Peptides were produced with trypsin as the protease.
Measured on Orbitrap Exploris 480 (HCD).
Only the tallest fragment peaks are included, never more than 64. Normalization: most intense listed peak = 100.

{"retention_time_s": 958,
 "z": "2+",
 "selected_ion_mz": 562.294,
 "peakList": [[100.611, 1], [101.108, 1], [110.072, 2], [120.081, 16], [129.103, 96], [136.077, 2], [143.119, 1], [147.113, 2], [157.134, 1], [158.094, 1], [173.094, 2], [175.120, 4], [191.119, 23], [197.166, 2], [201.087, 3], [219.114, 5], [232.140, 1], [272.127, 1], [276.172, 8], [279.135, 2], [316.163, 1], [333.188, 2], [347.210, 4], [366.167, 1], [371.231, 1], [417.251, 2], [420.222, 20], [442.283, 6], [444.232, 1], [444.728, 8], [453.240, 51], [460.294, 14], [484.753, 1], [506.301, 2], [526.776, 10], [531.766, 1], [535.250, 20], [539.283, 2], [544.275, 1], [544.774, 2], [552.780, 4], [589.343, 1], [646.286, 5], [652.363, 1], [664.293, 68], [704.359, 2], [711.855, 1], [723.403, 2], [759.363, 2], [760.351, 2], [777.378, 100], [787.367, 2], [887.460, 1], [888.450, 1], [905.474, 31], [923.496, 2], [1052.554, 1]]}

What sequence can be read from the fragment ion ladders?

The neutral mass of the precursor (m/z 562.294, 2+) is 1122.573 Da.

From a start of water plus a proton (19.018), the y ions read from the C-terminal end:
y1 175.120: +156.102 = R
y2 232.140: +57.020 = G
y3 333.188: +101.048 = T
y4 420.222: +87.034 = S
y5 535.250: +115.028 = D
y6 664.293: +129.043 = E
y7 777.378: +113.085 = L/I
y8 905.474: +128.096 = K
From the end of the y ladder to the whole peptide (MH+): 218.11 = a gap that fits A + F (order open)

b ions read from the N-terminal end; the starting point is a proton (1.007):
b2 219.114: +218.107 = a gap that fits A + F (order open)
b3 347.210: +128.096 = K
b4 460.294: +113.084 = L/I
b5 589.343: +129.049 = E
b6 704.359: +115.016 = D

Combined: <218.107>KLEDSTGR. These steps give only the mass of each gap. L = Leu or Ile.

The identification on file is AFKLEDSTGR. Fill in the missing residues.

AF weighs 218.106, for the gap of 218.107.
The whole peptide comes to 1122.567 Da, against 1122.573 measured.

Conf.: 99%
Explained peaks: 777.38 y7, 664.29 y6, 453.24 y8++, 905.47 y8, 191.12 a2, 535.25 y5, 420.22 y4, 120.08 imm. F, 460.29 b4, 526.78 y9++, 444.73 y8-NH3++, 276.17 int(FK), 442.28 b4-H2O, 646.29 y6-H2O, 219.11 b2, 175.12 y1, 347.21 b3, 333.19 y3, 760.35 y7-NH3, 704.36 b6, 759.36 y7-H2O, 589.34 b5, 444.23 y8-H2O++, 232.14 y2, 371.23 int(KLE), 101.11 imm. K, 888.45 y8-NH3, 887.46 y8-H2O, 316.16 y3-NH3, 158.09 y1-NH3